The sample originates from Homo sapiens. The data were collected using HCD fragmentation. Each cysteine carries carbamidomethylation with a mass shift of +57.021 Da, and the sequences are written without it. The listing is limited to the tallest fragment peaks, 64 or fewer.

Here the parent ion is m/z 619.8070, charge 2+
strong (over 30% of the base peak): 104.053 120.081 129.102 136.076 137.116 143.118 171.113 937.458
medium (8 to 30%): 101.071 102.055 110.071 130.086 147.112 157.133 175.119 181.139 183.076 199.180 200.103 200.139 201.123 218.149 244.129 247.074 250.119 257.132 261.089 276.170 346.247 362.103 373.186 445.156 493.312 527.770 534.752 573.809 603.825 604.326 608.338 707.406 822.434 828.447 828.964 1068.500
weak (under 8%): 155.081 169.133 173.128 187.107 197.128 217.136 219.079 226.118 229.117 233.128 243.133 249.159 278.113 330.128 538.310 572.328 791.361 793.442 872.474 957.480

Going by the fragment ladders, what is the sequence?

The precursor has m/z 619.8070 and charge 2+, which gives a neutral mass of 1237.599 Da.

From the C-terminus, the y series, with water plus one proton (19.018) as its origin:
y1 147.112: +128.094 = K
y2 218.149: +71.037 = A
y3 346.247: +128.098 = K
y4 493.312: +147.065 = F
y5 608.338: +115.026 = D
y6 707.406: +99.068 = V
y7 822.434: +115.028 = D
y8 937.458: +115.024 = D
y9 1068.500: +131.042 = M
Delta mass, final y ion to intact peptide (MH+): 170.11 = possibly A + V, or G + L/I (order not shown)

Reading, N- to C-terminus: (170.11 Da)MDDVDFKAK (unresolved stretches are given as masses).

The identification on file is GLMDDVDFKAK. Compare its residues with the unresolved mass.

GL accounts for the 170.11 gap (calc. 170.106).
Calculated mass 1237.601 Da; observed 1237.599 Da.

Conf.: very strong, 99%
Ion assignments:
143.12: a2
104.05: immonium M
129.10: y1-H2O
937.46: y8
171.11: b2
120.08: immonium F
1068.50: y9
493.31: y4
822.43: y7
608.34: y5
707.41: y6
362.10: internal MDD
247.07: internal MD
218.15: y2
534.75: y9++
147.11: y1
346.25: y3
276.17: internal FK
130.09: y1-NH3
201.12: y2-NH3
445.16: internal DDVD
200.14: y2-H2O
219.08: internal MD-CO
330.13: internal DDV